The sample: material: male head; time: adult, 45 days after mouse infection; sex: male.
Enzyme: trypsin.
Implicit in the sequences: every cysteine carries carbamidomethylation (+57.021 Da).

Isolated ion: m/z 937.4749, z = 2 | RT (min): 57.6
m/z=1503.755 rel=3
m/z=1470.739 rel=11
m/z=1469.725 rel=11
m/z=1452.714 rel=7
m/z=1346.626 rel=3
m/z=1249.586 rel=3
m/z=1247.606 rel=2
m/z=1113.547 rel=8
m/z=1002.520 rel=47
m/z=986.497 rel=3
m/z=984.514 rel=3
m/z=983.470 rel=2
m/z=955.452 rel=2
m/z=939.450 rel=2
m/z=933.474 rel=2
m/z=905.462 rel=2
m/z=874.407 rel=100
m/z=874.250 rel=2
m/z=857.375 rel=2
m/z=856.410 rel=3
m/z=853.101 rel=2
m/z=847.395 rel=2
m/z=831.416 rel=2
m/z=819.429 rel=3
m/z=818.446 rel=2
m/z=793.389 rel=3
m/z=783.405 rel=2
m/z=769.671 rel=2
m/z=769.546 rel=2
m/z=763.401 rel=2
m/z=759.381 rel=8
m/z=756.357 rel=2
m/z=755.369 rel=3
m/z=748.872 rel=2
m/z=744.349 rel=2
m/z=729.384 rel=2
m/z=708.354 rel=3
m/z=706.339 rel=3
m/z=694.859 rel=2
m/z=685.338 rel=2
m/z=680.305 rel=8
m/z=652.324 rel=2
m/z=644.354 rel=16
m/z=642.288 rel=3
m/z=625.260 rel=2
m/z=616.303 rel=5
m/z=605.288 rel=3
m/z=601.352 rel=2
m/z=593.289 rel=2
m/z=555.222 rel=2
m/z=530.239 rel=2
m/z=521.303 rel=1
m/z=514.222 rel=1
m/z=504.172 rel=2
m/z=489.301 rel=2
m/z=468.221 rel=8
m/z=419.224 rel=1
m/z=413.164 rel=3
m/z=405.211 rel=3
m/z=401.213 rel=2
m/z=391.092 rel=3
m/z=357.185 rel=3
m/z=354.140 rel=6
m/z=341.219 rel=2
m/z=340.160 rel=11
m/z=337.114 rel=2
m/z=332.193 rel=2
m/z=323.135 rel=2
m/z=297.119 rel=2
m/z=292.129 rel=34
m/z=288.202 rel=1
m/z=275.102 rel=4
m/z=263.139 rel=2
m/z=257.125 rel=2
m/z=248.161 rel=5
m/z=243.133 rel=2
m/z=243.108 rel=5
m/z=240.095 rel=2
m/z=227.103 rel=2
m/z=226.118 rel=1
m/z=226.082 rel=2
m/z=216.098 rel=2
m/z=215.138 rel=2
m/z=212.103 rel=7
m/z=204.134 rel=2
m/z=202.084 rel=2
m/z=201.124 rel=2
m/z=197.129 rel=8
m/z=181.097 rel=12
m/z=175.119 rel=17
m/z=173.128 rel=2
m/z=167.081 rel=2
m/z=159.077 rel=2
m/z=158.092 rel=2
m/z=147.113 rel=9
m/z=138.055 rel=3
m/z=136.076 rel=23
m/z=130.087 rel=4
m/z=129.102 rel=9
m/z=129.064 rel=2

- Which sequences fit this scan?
  YQIPNQQPSSNQQITK
Conf.: almost certain, 99%

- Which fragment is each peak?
  1002.520  y(9)
292.129  b(2)
136.076  immonium Y
340.160  internal PNQ
1470.739  y(13) 13C
1469.725  y(13)
147.113  y(1)
129.102  y(1)-18
1113.547  y(10)-17
468.221  internal PNQQ
1452.714  y(13)-17
248.161  y(2)
616.303  b(5)
275.102  b(2)-17
130.087  y(1)-17
405.211  b(3)
984.514  y(9)-18
905.462  y(8)
818.446  y(7)
783.405  y(14)-17^2
489.301  y(4)
514.222  internal PSSNQ